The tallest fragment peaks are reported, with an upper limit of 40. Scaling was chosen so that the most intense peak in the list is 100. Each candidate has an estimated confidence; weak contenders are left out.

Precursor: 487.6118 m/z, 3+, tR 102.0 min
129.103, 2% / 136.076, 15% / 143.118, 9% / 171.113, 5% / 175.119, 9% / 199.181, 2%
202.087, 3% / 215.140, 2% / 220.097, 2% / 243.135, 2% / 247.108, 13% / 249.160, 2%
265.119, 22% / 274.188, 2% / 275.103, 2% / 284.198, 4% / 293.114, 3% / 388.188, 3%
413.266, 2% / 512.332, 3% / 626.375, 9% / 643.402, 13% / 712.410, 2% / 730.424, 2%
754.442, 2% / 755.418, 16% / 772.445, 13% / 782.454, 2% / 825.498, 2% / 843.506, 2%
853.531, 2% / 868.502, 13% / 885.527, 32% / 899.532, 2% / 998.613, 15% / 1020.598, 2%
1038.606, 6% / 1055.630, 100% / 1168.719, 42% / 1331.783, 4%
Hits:
* EYLGLLENVRVR (confidence 99%)
PTMs: none; Elemental formula: C65H109N19O19; Precursor error: -0.8 ppm; Explained intensity: 90%; Bond coverage: 9 of 11; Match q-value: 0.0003; Species: Homo sapiens; Order not fixed by the main ion series: N8-R10
Annotated peaks:
129.103, 2% = ? / 136.076, 15% = Imm-Y / 143.118, 9% = LG-CO internal / 171.113, 5% = LG internal / 175.119, 9% = y1+ / 199.181, 2% = ?
202.087, 3% = ? / 215.140, 2% = LE-CO internal / 220.097, 2% = ? / 243.135, 2% = LE internal / 247.108, 13% = ? / 249.160, 2% = ?
265.119, 22% = a2+ / 274.188, 2% = y2+ / 275.103, 2% = b2-H2O+ / 284.198, 4% = LGL internal / 293.114, 3% = b2+ / 388.188, 3% = b3-H2O+
413.266, 2% = y3-NH3+ / 512.332, 3% = y4-NH3+ / 626.375, 9% = y5-NH3+ / 643.402, 13% = y5+ / 712.410, 2% = ? / 730.424, 2% = ?
754.442, 2% = y6-H2O+ / 755.418, 16% = y6-NH3+ / 772.445, 13% = y6+ / 782.454, 2% = ? / 825.498, 2% = ? / 843.506, 2% = ?
853.531, 2% = ? / 868.502, 13% = y7-NH3+ / 885.527, 32% = y7+ / 899.532, 2% = ? / 998.613, 15% = y8+ / 1020.598, 2% = ?
1038.606, 6% = y9-NH3+ / 1055.630, 100% = y9+ / 1168.719, 42% = y10+ / 1331.783, 4% = y11+

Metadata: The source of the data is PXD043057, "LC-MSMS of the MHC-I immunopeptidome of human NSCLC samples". The biological material was derived from Homo sapiens. Protease treatment was omitted before the peptides were measured. Spectra were acquired on orbitrap.